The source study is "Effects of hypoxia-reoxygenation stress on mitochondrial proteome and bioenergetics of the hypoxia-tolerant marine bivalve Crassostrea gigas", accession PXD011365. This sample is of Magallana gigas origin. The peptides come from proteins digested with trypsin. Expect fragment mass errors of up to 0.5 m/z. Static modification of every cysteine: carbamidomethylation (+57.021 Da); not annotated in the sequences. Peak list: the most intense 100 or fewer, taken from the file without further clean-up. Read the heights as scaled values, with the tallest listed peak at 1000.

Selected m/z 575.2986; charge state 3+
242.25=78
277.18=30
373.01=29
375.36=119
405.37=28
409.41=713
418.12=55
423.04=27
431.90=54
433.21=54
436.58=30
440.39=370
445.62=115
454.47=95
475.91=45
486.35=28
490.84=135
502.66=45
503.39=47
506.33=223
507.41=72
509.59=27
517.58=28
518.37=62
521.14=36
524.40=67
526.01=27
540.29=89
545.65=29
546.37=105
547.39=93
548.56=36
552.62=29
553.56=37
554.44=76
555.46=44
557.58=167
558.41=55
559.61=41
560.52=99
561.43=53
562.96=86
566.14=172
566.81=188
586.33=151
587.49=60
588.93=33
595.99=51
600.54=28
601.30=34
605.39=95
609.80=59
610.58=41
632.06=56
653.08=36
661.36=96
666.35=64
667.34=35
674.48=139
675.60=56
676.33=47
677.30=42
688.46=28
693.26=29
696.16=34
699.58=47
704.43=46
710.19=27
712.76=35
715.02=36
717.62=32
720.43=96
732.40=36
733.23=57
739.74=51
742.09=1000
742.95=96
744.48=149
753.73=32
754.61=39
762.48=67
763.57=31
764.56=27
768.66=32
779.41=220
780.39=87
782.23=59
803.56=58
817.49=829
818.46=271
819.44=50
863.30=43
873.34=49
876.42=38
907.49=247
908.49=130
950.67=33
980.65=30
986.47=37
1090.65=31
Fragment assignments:
375.36,y3 +ISR
506.33,y4 +M
605.39,y5 +V
720.43,y6 +D
817.49,y7 +P
409.41,y7++
490.84,y8++ +Y
742.09,y13++
242.25,b2 +LK
744.48,b7
907.49,b8 +Y
454.47,b8++
560.52,b10++ +PD
507.41,y4 13C
818.46,y7 13C
908.49,b8 13C
Putative peptide: LKPGSNFYPDVMISR
Confidence: 99%
Other candidates: n/a
Molecular formula: C78H122N20O22S
Precursor neutral mass: 1722.874 Da
Order taken from the database: L1-K2, P3-F7, I13-R15